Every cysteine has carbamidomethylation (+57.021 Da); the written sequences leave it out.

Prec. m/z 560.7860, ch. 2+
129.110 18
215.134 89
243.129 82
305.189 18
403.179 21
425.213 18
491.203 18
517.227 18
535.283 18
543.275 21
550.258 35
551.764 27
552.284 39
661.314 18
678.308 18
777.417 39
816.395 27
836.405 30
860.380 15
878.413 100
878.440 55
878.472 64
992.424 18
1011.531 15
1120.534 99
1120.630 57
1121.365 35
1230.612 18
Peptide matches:
* LETVQNMASK (prob. 99%)
Elemental formula: C46H81N13O17S; Monoisotopic mass: 1119.5594 Da; Precursor mass error: -1.7 ppm; Intensity explained: 43%; Bonds covered: 5 of 9; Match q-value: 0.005
Explained peaks:
215.134: a2
243.129: b2
305.189: y3
550.258: y5
551.764: precursor-18^2
552.284: precursor-17^2
661.314: y6-17
678.308: y6
777.417: y7
816.395: b7
878.440: y8

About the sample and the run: Taxonomy: Opisthorchis viverrini. The sample: material: 120k extracellular vesicles from adult worm excretory/secretory products; medium: RPMI 1640 with 1% glucose; extract: intravesicular cargo proteins (sonication release); fraction: gel slice 3. The proteins were cleaved with trypsin. Which instrument? TripleTOF 6600.